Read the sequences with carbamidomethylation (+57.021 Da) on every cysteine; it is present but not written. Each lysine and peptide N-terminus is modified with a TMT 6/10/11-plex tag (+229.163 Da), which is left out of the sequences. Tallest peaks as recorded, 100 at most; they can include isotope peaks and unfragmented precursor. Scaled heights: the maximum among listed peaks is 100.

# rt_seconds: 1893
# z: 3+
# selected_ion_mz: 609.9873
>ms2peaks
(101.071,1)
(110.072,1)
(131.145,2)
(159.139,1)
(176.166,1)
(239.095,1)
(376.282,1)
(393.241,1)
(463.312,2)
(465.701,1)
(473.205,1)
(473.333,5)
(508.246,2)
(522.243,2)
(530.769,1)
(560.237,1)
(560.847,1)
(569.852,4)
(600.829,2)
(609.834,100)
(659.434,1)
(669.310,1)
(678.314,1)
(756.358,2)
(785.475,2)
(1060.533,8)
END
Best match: RDEY(+79.97)GLPSQPK, 0.90
Modified residues: phosphorylation on Y4
Formula: C72[13C]8H129N18[15N]2O26P
Calculated monoisotopic mass: 1826.9334 Da
Precursor error: +3.7 ppm
Matched intensity: 11%
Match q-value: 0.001
Protein match: 5'-3' exoribonuclease 1 (XRN1, Q8IZH2)
Organism: Homo sapiens
Marked peaks: 101.071 -> immonium Q; 131.145 -> tag reporter; 376.282 -> y1; 393.241 -> y5^2; 465.701 -> b5^2; 473.333 -> y2; 522.243 -> b6^2; 669.310 -> b9-H2O^2; 678.314 -> b9^2; 785.475 -> y5

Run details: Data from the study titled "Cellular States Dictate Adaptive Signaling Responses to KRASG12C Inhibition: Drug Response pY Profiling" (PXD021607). The biological source of the sample is Homo sapiens. The study asks how KRAS G12C mutant lung cancer cell lines adapt their signaling after short-term treatment with the covalent KRAS G12C inhibitor ARS-1620. Phosphotyrosine peptides from untreated and treated cell lines were enriched, TMT-multiplexed and profiled to compare signaling between epithelial and mesenchymal subtypes. Protease: trypsin. The peptides were measured on Q Exactive.